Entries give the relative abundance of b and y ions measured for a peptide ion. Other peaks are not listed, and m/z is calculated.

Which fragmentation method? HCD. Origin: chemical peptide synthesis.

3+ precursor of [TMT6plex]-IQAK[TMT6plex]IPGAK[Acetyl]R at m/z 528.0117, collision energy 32
175.119 27 y1
285.672 3 y5++
343.254 17 b1
450.308 32 b4++
471.313 4 b2
473.283 3 y4
506.850 100 b5++
520.843 6 y7++
542.350 4 b3
556.361 11 y8++
570.336 46 y5
583.887 6 b7++
619.405 19 b8++
620.390 45 y9++
683.420 7 y6
704.458 31 b9++

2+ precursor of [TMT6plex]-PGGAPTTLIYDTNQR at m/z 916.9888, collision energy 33
175.119 18 y1
384.244 12 b2
441.266 24 b3
512.303 59 b4
518.268 100 y4
710.403 6 b6
796.358 6 y6
811.451 12 b7
924.535 24 b8
1037.619 18 b9
1200.683 6 b10
1315.710 24 b11
1321.675 24 y11

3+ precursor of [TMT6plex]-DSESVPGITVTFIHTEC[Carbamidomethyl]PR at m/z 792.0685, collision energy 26
400.179 14 y6++
580.779 14 y9++
662.293 29 y5
680.838 14 y11++
747.372 100 b5
799.352 71 y6
814.417 29 y14++
856.956 14 b14++
901.446 14 b7
912.436 29 y7
1014.531 14 b8
1059.504 14 y8
1160.552 29 y9

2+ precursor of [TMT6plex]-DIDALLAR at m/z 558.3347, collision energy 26
175.119 34 y1
246.156 3 y2
345.197 13 b1
458.281 3 b2
543.361 99 y5
573.308 100 b3
644.345 11 b4
658.388 5 y6
757.429 31 b5
771.472 14 y7
870.513 29 b6
941.551 28 b7

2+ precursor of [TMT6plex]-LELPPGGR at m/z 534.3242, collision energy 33
175.119 31 y1
232.140 2 y2
289.162 2 y3
343.254 30 b1
386.215 6 y4
472.297 69 b2
483.267 53 y5
585.381 100 b3
596.352 38 y6
682.434 9 b4
725.394 26 y7
836.508 5 b6
893.529 10 b7

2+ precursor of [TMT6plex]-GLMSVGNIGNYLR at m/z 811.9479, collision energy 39
175.119 100 y1
287.192 77 b1
288.203 14 y2
400.276 88 b2
451.266 11 y3
531.316 57 b3
565.309 5 y4
618.348 64 b4
622.331 19 y5
668.856 7 y12++
717.417 34 b5
735.415 11 y6
774.438 29 b6
849.458 9 y7
888.481 68 b7
906.479 35 y8
1001.565 17 b8
1005.548 17 y9
1058.587 11 b9
1092.580 35 y10
1172.630 18 b10
1223.620 27 y11
1335.693 5 b11
1336.704 10 y12
1448.777 9 b12

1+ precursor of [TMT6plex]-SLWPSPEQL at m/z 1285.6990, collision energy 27
317.202 4 b1
430.286 22 b2
486.256 18 y4
573.288 2 y5
616.366 100 b3
670.341 45 y6
713.418 4 b4
800.450 38 b5
856.420 19 y7
969.504 3 y8
1026.546 11 b7
1154.604 15 b8

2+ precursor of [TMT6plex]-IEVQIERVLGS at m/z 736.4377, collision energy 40
163.071 4 y2
343.254 71 b1
472.297 73 b2
531.325 37 y5
549.329 30 b7++
571.365 54 b3
655.406 5 b9++
683.916 8 b10++
699.424 100 b4
773.452 12 y7
812.508 37 b5
901.510 18 y8
941.551 24 b6
1000.579 23 y9
1129.621 36 y10

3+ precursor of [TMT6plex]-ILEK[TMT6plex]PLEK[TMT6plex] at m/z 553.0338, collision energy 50
343.254 100 b1
376.276 65 y1
456.338 59 b2
471.823 8 b4++
505.318 42 y2
536.860 5 y5++
576.891 2 b6++
585.381 64 b3
618.402 22 y3
657.924 2 y7++
715.455 94 y4

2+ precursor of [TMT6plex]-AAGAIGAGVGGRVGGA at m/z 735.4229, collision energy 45
147.076 9 y2
204.098 10 y3
301.207 97 b1
303.166 9 y4
372.244 42 b2
429.266 79 b3
459.267 7 y5
500.303 100 b4
516.289 6 y6
573.310 10 y7
584.343 4 b12++
613.387 29 b5
670.409 40 b6
672.379 4 y8
729.400 8 y9
741.446 19 b7
798.467 36 b8
800.437 4 y10
857.459 16 y11
897.536 4 b9
954.557 2 b10
970.543 7 y12
1011.578 2 b11
1041.580 3 y13
1098.601 11 y14
1169.639 12 y15